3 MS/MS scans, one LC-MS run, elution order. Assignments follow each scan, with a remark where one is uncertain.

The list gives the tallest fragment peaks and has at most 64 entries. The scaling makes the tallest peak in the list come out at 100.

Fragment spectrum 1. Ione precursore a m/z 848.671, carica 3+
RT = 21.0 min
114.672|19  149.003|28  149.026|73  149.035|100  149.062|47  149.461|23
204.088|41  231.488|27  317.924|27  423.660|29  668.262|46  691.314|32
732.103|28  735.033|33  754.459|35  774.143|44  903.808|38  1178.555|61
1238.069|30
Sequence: unassigned

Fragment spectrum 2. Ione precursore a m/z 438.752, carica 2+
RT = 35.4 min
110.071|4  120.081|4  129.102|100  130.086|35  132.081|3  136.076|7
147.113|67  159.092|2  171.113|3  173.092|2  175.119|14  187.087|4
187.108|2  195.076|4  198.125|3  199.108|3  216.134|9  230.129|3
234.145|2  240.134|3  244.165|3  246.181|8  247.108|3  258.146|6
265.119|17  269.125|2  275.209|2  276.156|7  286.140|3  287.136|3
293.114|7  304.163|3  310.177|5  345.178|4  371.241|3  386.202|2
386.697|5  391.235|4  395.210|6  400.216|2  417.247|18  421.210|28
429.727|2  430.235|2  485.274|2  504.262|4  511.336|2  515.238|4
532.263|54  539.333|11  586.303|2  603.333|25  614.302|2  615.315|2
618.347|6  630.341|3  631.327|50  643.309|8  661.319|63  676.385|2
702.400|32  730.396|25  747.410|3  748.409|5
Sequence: RITC(cm)VVK
Estimated probability: 65%
Assignments:
110.071|4 [unknown]  120.081|4 [unknown]  129.102|100 [y1-18]  130.086|35 [y1-17]  132.081|3 [unknown]  136.076|7 [unknown]
147.113|67 [y1]  159.092|2 [unknown]  171.113|3 [unknown]  173.092|2 [unknown]  175.119|14 [unknown]  187.087|4 [unknown]
187.108|2 [unknown]  195.076|4 [unknown]  198.125|3 [unknown]  199.108|3 [unknown]  216.134|9 [unknown]  230.129|3 [unknown]
234.145|2 [unknown]  240.134|3 [unknown]  244.165|3 [unknown]  246.181|8 [y2]  247.108|3 [unknown]  258.146|6 [unknown]
265.119|17 [unknown]  269.125|2 [unknown]  275.209|2 [unknown]  276.156|7 [unknown]  286.140|3 [unknown]  287.136|3 [unknown]
293.114|7 [unknown]  304.163|3 [y5^2+]  310.177|5 [unknown]  345.178|4 [unknown]  371.241|3 [b3]  386.202|2 [unknown]
386.697|5 [unknown]  391.235|4 [unknown]  395.210|6 [unknown]  400.216|2 [unknown]  417.247|18 [unknown]  421.210|28 [unknown]
429.727|2 [unknown]  430.235|2 [precursor-17^2+]  485.274|2 [unknown]  504.262|4 [a4]  511.336|2 [unknown]  515.238|4 [b4-17]
532.263|54 [b4]  539.333|11 [unknown]  586.303|2 [unknown]  603.333|25 [a5]  614.302|2 [b5-17]  615.315|2 [unknown]
618.347|6 [unknown]  630.341|3 [unknown]  631.327|50 [b5]  643.309|8 [unknown]  661.319|63 [unknown]  676.385|2 [unknown]
702.400|32 [y6-18]  730.396|25 [b6]  747.410|3 [unknown]  748.409|5 [unknown]

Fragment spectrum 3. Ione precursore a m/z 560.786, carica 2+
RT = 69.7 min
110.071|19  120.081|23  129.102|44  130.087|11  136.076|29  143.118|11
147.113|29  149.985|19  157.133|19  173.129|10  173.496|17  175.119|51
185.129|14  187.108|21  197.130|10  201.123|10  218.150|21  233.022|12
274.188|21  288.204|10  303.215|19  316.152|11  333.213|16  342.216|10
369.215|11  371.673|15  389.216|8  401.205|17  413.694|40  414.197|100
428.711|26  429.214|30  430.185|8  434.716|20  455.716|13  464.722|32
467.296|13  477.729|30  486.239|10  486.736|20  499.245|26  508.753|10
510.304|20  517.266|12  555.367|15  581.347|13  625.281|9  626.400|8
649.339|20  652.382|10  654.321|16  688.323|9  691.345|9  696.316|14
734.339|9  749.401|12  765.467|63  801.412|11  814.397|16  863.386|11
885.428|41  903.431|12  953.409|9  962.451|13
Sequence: (pyro)-QLEIHSPDAK
Estimated probability: 70%
Assignments:
110.071|19 [imm. H]  120.081|23 [unknown]  129.102|44 [y1-18]  130.087|11 [y1-17]  136.076|29 [unknown]  143.118|11 [unknown]
147.113|29 [y1]  149.985|19 [unknown]  157.133|19 [unknown]  173.129|10 [unknown]  173.496|17 [unknown]  175.119|51 [unknown]
185.129|14 [unknown]  187.108|21 [unknown]  197.130|10 [a2]  201.123|10 [y2-17]  218.150|21 [y2]  233.022|12 [unknown]
274.188|21 [unknown]  288.204|10 [unknown]  303.215|19 [unknown]  316.152|11 [y3-17]  333.213|16 [unknown]  342.216|10 [unknown]
369.215|11 [unknown]  371.673|15 [unknown]  389.216|8 [unknown]  401.205|17 [unknown]  413.694|40 [unknown]  414.197|100 [unknown]
428.711|26 [unknown]  429.214|30 [unknown]  430.185|8 [unknown]  434.716|20 [unknown]  455.716|13 [unknown]  464.722|32 [unknown]
467.296|13 [unknown]  477.729|30 [unknown]  486.239|10 [unknown]  486.736|20 [unknown]  499.245|26 [y5-18]  508.753|10 [unknown]
510.304|20 [unknown]  517.266|12 [y5]  555.367|15 [unknown]  581.347|13 [unknown]  625.281|9 [unknown]  626.400|8 [unknown]
649.339|20 [unknown]  652.382|10 [unknown]  654.321|16 [y6]  688.323|9 [unknown]  691.345|9 [b6]  696.316|14 [unknown]
734.339|9 [unknown]  749.401|12 [y7-18]  765.467|63 [unknown]  801.412|11 [unknown]  814.397|16 [unknown]  863.386|11 [unknown]
885.428|41 [unknown]  903.431|12 [b8]  953.409|9 [unknown]  962.451|13 [unknown]

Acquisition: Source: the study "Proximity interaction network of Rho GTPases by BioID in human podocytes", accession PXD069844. Taxonomy: Homo sapiens. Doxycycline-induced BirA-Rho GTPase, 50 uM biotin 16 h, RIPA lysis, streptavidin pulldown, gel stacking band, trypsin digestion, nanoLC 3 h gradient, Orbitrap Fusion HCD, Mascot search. Sample conditions: material: immortalized podocytes, streptavidin pulldown; treatment: BioID bait Rac1; genotype: nucleotide-free mutant. Proteolysis was carried out with trypsin. Measured on Orbitrap Fusion.